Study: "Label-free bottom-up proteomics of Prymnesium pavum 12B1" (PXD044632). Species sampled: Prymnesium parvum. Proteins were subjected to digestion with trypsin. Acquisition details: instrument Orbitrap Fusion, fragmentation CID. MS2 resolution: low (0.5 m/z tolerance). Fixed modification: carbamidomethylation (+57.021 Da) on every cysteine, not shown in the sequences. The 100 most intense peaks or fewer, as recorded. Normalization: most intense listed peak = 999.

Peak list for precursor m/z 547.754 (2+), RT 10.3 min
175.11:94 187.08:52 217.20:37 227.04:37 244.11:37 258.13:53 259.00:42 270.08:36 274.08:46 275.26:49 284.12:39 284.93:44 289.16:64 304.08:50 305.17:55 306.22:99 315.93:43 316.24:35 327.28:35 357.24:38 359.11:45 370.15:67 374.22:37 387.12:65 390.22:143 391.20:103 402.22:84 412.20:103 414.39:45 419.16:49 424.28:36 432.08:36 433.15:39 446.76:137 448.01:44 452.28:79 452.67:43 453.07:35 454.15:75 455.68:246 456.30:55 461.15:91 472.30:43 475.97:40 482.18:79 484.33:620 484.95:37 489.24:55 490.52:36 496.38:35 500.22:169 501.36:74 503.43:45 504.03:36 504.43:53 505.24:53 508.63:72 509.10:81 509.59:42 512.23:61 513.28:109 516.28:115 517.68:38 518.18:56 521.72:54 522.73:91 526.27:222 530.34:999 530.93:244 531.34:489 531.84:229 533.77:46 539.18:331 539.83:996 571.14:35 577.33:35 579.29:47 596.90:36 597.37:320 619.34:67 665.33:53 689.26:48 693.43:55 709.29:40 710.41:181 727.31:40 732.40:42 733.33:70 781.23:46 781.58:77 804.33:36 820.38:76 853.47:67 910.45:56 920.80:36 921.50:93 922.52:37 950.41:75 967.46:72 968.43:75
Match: SSTSNEVTNR
Estimated confidence: probable
Formula: C41H71N15O20
Monoisotopic mass: 1093.5000 Da
Intensity explained: 9%
From protein: histidine kinase (AB1Y20_005462, A0AB34J6B6)
Residues: 834-843
Residues whose order the peaks leave open: T3-S4, N5-E6, N9-R10
Explained peaks: 539.18 precursor-H2O++ | 390.22 y3 | 175.11 b2 or y1 | 461.15 y8++ | 289.16 y2 | 489.24 y4 | 258.13 b3-H2O | 732.40 y6